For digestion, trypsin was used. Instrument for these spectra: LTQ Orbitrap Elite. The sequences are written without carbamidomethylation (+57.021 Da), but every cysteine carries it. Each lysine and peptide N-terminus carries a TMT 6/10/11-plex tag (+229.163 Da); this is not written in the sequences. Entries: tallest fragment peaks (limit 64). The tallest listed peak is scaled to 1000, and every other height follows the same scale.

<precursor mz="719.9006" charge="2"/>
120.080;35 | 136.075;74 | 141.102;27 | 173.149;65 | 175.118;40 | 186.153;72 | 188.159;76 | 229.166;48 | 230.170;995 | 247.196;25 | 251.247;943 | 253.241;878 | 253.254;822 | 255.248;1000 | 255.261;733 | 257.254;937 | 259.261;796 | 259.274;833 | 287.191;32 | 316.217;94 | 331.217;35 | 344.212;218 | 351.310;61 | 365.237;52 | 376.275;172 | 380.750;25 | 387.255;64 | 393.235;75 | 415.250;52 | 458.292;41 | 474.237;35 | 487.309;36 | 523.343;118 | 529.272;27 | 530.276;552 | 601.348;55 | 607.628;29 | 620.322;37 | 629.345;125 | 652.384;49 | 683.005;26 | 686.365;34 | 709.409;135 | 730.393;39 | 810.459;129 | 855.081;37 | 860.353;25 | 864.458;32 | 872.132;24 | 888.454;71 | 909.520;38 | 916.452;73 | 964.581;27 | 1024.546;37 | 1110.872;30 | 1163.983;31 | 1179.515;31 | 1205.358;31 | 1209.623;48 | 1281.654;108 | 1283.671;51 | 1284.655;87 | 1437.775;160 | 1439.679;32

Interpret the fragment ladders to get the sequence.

For precursor m/z 719.9006 and charge 2+: neutral mass 1437.787 Da.

y ions read from the C-terminal end; the starting point is water plus a proton (19.018):
y1 376.275: +357.257 = K(+229.16)
y2 523.343: +147.068 = F
y3 652.384: +129.041 = E
y4 709.409: +57.025 = G
y5 810.459: +101.050 = T
y6 909.520: +99.061 = V
y7 1024.546: +115.026 = D
Subtracting the last y ion from MH+: 414.25 = possibly A + N, or G + Q, after taking off the terminal +229.16

b series | from N-terminus | start H+ (1.007):
b1 344.212: +343.205 = N with the terminal +229.16
b2 415.250: +71.038 = A
b3 530.276: +115.026 = D
b4 629.345: +99.069 = V
b5 730.393: +101.048 = T
b7 916.452: +186.059 = possibly A + D, or E + G
What is left from the last b ion to MH+ less water: 504.33 = possibly F + K(+229.16)

The peptide comes out as NADVTGEFK, calculated mass 1437.787 Da.

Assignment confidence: firm
Peak identities: {"y1": 376.275, "y2": 523.343, "y3": 652.384, "y4": 709.409, "y5": 810.459, "y6": 909.520, "y7": 1024.546, "b1": 344.212, "b2": 415.250, "b3": 530.276, "b4": 629.345, "b5": 730.393, "b7": 916.452, "a1": 316.217, "a2": 387.255, "a4": 601.348, "imm(F)": 120.080, "cleaved tag": 230.170}